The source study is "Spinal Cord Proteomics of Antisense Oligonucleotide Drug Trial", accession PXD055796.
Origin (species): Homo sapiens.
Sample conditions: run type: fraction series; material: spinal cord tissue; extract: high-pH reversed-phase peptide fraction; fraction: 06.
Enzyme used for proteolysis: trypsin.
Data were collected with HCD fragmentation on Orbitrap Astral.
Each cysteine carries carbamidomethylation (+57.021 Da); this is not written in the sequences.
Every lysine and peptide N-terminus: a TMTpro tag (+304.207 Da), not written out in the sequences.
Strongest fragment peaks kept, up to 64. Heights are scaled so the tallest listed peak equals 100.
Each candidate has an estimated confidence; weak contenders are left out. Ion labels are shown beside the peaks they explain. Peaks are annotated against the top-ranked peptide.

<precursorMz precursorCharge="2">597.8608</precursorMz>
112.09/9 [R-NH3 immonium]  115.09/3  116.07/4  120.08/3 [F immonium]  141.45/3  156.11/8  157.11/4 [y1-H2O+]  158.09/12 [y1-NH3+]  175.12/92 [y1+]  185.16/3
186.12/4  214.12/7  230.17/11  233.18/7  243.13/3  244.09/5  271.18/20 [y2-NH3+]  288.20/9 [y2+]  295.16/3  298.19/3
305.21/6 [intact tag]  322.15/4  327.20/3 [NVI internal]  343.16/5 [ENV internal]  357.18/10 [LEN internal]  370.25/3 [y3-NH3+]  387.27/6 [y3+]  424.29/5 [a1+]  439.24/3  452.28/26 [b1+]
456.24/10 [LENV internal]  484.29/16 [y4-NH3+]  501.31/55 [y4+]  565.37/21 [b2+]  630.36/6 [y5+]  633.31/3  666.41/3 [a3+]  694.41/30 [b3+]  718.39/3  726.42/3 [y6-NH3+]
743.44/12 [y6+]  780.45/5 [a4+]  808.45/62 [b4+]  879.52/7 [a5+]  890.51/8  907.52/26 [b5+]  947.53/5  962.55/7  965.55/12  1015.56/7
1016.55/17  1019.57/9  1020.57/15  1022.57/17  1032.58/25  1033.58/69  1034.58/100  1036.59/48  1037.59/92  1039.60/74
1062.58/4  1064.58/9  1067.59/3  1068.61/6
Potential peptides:
* FLENVIR, 0.99
Modifications: only the fixed ones
Monoisotopic mass: 1193.7093 Da
Precursor mass error: -1.9 ppm
Cleavages seen: 6 of 6
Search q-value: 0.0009
Protein match: Histone H4 (H4C1, P62805)
Position in protein: 62-68
Taxon: Homo sapiens
Neutral mass: 1193.707 Da
Specificity: one end was not made by the enzyme
Residues the ladder does not order: none